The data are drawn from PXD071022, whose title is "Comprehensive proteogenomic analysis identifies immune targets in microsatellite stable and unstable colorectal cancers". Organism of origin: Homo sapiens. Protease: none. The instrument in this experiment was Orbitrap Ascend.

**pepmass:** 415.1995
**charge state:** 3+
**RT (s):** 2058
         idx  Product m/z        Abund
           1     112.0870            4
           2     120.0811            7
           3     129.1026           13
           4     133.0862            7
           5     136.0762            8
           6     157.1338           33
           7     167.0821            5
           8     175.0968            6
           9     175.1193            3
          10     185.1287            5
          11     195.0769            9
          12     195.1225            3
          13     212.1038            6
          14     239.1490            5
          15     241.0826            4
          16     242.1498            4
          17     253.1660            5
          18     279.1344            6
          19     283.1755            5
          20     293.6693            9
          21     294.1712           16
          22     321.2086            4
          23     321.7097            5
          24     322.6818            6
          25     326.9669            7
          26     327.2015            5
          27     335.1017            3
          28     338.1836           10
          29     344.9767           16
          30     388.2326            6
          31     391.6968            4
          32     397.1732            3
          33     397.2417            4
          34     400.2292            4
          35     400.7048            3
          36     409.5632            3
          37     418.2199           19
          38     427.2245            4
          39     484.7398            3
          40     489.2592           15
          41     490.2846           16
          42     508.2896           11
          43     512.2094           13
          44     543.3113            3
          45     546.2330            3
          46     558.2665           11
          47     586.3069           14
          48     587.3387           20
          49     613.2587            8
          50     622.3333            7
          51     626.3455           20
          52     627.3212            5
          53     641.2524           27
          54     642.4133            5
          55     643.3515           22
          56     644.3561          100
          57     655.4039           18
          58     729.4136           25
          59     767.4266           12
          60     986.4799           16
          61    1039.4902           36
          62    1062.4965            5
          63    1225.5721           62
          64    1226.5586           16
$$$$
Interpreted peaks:
* 418.2199 = y3 +GRW
* 489.2592 = y4 +A
* 586.3069 = y5 +P
* 986.4799 = y8 +DRE
* 558.2665 = y9^2 +E
* 1039.4902 = b9
* 427.2245 = y7-H2O^2
* 484.7398 = y8-H2O^2
* 241.0826 = b2-NH3
* 512.2094 = b4-NH3
* 641.2524 = b5-NH3
* 112.0870 = Imm-R-NH3
Assignment: QEDREPAGRW
Reliability: 99%
Modifications: none; Calculated monoisotopic mass: 1242.5741 Da; Precursor mass error: +2.0 ppm; Explained intensity: 22%; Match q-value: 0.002; Source protein: Pre-B-cell leukemia transcription factor-interacting protein 1 (PBXIP1, Q96AQ6); Residues: 508-517; Protein's organism: Homo sapiens; Neutral mass: 1242.577 Da